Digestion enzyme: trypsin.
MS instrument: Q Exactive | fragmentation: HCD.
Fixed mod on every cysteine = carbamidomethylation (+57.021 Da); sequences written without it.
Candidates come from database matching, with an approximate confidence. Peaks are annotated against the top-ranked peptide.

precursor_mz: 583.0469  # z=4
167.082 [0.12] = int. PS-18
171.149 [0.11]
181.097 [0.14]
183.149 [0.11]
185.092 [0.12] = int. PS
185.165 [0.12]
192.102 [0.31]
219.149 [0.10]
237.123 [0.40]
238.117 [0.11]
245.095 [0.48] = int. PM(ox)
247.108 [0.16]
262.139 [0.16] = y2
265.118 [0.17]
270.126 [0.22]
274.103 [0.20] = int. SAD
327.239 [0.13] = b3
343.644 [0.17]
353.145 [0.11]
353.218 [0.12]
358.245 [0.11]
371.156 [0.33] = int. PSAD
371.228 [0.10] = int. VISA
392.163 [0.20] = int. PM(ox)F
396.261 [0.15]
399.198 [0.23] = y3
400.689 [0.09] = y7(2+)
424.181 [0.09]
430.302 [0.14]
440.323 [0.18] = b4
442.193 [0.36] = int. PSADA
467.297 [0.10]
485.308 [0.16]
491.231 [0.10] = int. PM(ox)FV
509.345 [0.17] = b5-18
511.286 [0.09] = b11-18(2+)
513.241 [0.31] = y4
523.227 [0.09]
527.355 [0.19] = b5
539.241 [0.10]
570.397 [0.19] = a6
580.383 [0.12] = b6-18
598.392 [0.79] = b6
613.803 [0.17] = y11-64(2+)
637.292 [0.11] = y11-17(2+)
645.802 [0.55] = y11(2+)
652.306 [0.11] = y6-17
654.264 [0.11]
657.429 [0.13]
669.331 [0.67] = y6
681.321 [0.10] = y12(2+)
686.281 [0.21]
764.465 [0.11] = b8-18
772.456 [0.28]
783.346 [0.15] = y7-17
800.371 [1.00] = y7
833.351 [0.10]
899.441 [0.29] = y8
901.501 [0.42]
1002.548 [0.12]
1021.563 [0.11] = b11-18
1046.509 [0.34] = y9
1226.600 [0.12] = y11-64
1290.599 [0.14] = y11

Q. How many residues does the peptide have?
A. Residues: 22.

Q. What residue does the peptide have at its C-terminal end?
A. Lysine, written K.

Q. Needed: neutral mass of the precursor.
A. The value is 2328.158 Da, the product of (m/z − 1.00728) and 4.

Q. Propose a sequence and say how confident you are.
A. {"KVVISAPSADAPM(ox)FVMGVNHDK": "very high, 99%"}

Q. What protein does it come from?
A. Glyceraldehyde-3-phosphate dehydrogenase (Cthe_0137, A3DBP9, Acetivibrio thermocellus), residues 117 to 138.

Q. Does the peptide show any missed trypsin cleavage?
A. Uncut after K1; total 1.